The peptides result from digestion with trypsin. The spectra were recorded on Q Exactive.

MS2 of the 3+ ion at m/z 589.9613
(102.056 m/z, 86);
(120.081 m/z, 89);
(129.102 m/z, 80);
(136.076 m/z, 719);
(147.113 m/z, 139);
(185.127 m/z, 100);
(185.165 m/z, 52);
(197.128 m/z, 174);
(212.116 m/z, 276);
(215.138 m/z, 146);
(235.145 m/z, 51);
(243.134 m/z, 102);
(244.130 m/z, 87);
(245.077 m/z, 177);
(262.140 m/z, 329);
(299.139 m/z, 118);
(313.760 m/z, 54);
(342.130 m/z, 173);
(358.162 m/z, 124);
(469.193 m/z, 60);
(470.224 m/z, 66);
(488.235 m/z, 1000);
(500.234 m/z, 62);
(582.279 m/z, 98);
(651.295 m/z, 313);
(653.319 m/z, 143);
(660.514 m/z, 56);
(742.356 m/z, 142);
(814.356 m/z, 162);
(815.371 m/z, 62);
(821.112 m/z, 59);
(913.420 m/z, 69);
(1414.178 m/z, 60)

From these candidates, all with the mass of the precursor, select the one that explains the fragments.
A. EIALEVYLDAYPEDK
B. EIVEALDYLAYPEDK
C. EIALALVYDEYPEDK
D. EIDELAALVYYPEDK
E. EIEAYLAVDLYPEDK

Option D: EIDELAALVYYPEDK.

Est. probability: 99%
Peak assignments:
147.113  y1
262.140  y2
488.235  y4
651.295  y5
814.356  y6
913.420  y7
243.134  b2
358.162  b3
742.356  b7
129.102  y1-H2O
244.130  y2-H2O
470.224  y4-H2O
469.193  b4-H2O
582.279  b5-H2O
653.319  b6-H2O
102.056  a1
215.138  a2
185.127  int(LA)
245.077  int(DE)
342.130  int(PED)
136.076  immonium Y